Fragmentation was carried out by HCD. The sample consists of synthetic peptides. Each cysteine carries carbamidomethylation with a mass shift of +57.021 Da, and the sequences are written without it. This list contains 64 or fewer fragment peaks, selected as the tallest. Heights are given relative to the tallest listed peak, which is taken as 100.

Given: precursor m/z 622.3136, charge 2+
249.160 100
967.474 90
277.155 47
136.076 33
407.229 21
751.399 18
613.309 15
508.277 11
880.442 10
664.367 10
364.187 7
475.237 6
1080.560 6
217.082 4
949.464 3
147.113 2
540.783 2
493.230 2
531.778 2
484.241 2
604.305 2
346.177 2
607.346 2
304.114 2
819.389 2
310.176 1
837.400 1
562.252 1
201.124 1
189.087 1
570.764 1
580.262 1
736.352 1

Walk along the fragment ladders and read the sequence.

The precursor appears at m/z 622.3136 with charge 2+; its neutral mass is 1242.613 Da.

y series, read from the C-terminus, beginning at water plus a proton (19.018):
y1 147.113: +128.095 = K
y2 310.176: +163.063 = Y
y3 407.229: +97.053 = P
y4 508.277: +101.048 = T
y5 607.346: +99.069 = V
y6 664.367: +57.021 = G
y7 751.399: +87.032 = S
y8 880.442: +129.043 = E
y9 967.474: +87.032 = S
y10 1080.560: +113.086 = L/I
Intact peptide (MH+) less the final y ion: 163.06 = Y

The b-ion series, read from the N-terminus, with a start of 1.007 (one proton):
b2 277.155: +276.148 = possibly L/I + Y (order not shown)
b3 364.187: +87.032 = S
b4 493.230: +129.043 = E
b5 580.262: +87.032 = S
b? 736.352: +156.090 = possibly R, or G + V (order not shown)
b? 837.400: +101.048 = T
Final b -> MH+ less water: 388.21 = residues not identified by this step

The peptide comes out as YLSESGVTPYK, calculated mass 1242.613 Da. These steps cannot tell L from I.

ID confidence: firm, 99%
Matched peaks:
y1	147.113
y2	310.176
y3	407.229
y4	508.277
y5	607.346
y6	664.367
y7	751.399
y8	880.442
y9	967.474
y9(2+)	484.241
y10	1080.560
y10(2+)	540.783
b2	277.155
b3	364.187
b4	493.230
b5	580.262
b7	736.352
b8	837.400
y9-18	949.464
y9-18(2+)	475.237
y10-18(2+)	531.778
b3-18	346.177
b5-18	562.252
b8-18	819.389
a2	249.160
precursor-18(2+)	613.309
SE-28 internal	189.087
LS internal	201.124
SE internal	217.082
SES internal	304.114
immonium Y	136.076